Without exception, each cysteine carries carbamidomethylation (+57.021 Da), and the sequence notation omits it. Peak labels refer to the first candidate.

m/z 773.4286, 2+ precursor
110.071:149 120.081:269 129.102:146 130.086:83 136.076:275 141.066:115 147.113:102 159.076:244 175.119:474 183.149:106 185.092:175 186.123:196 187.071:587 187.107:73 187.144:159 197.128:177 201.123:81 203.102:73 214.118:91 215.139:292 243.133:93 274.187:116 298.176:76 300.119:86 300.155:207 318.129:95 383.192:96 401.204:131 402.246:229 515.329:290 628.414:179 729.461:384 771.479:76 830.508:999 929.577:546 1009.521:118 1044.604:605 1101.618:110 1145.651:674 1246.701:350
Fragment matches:
ion	m/z
y1 +R	175.119
y2 +V	274.187
y3 +Q	402.246
y4 +L	515.329
y5 +L	628.414
y6 +T	729.461
y7 +T	830.508
y8 +V	929.577
y9 +D	1044.604
y10 +T	1145.651
y11 +T	1246.701
b2 +GE	187.071
b3 +L	300.155
b4 +T	401.204
b4-H2O	383.192
a2	159.076
internal-TT-H2O	185.092
internal-LT-CO	187.144
internal-LT-H2O	197.128
internal-VT	201.123
internal-TT	203.102
internal-LT	215.139
internal-EL	243.133
internal-TTD-H2O	300.119
internal-TTD	318.129
Best candidate: GELTTDVTTLLQVR, secure
Modified residues: none | Calculated monoisotopic mass: 1544.8410 Da | Error: +1.1 ppm | Matched intensity: 79% | Observed mass: 1544.843 Da | Order not fixed by the main ion series: G1-E2

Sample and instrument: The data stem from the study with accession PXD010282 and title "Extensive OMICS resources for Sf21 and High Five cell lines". Organisms in this study: Spodoptera frugiperda and Trichoplusia ni. Sample conditions: strain: Sf21; material: cells; extract: tryptic peptides, high pH reversed-phase prefractionated; method: MaxQuant Andromeda peak list, HCD FTMS. The peptides result from digestion with trypsin. The peak lists were processed by MaxQuant, which moves fragments of known charge to their 1+ m/z.